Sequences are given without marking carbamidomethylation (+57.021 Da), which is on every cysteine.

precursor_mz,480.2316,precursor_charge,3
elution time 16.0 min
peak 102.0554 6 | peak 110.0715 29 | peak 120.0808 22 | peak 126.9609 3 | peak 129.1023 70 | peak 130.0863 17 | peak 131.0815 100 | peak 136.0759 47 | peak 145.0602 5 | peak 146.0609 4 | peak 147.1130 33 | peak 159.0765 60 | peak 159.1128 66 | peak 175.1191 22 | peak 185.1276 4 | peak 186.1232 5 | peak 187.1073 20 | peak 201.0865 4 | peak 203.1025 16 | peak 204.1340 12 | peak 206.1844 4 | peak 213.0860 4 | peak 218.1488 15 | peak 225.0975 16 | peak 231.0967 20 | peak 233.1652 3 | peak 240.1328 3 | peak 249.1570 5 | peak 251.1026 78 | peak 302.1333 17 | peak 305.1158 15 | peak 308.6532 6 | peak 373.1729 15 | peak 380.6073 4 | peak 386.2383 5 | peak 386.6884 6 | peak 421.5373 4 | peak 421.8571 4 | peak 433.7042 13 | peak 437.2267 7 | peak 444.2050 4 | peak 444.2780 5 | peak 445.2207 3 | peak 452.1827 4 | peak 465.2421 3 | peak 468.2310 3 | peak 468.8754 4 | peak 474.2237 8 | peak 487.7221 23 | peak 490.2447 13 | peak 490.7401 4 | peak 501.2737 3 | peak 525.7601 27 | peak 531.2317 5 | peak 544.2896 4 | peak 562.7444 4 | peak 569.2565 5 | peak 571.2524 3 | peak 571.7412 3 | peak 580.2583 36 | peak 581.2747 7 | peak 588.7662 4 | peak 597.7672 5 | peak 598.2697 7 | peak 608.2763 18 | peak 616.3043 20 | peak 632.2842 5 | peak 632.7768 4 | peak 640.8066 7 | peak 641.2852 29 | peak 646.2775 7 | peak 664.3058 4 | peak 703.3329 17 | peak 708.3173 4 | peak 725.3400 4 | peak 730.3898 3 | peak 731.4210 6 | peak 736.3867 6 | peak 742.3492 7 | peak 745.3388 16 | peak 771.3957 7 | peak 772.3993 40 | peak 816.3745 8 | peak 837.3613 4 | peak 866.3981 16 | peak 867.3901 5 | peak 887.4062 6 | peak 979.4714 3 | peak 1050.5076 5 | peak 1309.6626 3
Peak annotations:
147.1130	y1
616.3043	y6
308.6532	y6++
703.3329	y7
866.3981	y8
433.7042	y8++
979.4714	y9
490.2447	y9++
1050.5076	y10
525.7601	y10++
640.8066	y12++
159.0765	b2
129.1023	y1-H2O
130.0863	y1-NH3
581.2747	y11-H2O++
632.2842	y12-NH3++
131.0815	a2
474.2237	prec-H2O+++
302.1333	int. ATE
373.1729	int. ATEA
102.0554	E immonium
110.0715	H immonium
136.0759	Y immonium
Call: SATEALYSHSGSTK
Chance of being right: 99%
Molecular formula: C60H95N17O24
Calculated monoisotopic mass: 1437.6736 Da
Precursor mass error: -0.4 ppm
Matched intensity: 44%
Cleavages seen: 7 of 13
From protein: dihydropyrimidinase (PSYICH_LOCUS6754, A0A9P0CP27)
Organism: Psylliodes chrysocephalus
Observed mass: 1437.673 Da

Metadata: The analysed material came from Psylliodes chrysocephalus. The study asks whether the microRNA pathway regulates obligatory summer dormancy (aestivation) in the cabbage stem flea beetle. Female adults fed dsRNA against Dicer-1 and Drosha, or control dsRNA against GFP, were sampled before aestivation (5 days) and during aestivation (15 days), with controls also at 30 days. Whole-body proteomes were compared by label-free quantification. Sample conditions: material: whole body, adult females (pool of 4). The peptides come from proteins digested with trypsin. MS2 spectra: HCD, acquired on Q Exactive.